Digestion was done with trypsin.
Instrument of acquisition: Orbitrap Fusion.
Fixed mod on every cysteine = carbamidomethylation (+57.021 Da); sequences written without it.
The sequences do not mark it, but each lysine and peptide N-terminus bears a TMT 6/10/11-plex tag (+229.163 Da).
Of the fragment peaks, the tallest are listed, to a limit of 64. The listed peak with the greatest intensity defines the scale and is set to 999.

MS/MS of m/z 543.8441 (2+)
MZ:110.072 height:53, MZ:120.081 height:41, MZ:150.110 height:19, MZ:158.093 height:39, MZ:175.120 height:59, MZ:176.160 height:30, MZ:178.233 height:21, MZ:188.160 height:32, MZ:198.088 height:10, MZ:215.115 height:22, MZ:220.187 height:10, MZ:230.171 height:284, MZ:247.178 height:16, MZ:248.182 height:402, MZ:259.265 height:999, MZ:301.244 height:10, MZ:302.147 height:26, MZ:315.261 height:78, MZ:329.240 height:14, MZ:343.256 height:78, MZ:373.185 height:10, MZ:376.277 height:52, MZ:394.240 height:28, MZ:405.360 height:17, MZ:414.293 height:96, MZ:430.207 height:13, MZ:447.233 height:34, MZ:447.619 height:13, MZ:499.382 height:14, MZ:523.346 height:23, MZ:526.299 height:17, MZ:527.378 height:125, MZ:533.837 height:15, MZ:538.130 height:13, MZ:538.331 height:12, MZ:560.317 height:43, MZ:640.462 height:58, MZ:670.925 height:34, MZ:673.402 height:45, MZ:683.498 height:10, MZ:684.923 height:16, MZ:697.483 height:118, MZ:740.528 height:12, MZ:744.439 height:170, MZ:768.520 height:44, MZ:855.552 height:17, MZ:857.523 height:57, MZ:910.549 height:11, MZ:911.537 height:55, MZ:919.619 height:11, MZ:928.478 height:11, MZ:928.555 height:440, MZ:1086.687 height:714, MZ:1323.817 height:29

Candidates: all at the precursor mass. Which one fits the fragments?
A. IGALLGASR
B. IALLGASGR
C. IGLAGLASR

B, namely IALLGASGR.

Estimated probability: 99%
Fragment annotation: precursor (1086.687), intact tag (230.171), y8 (744.439), b3 (527.378), b5 (697.483), b2 (414.293), a1 (315.261), b1 (343.256), y1 (175.120), b4 (640.462), y7 (673.402), b6 (768.520), y6 (560.317), y1-NH3 (158.093), y5 (447.233), y3-NH3 (302.147), y2-NH3 (215.115), b7 (855.552), a3 (499.382), y5-NH3 (430.207), a6 (740.528), y4-NH3 (373.185)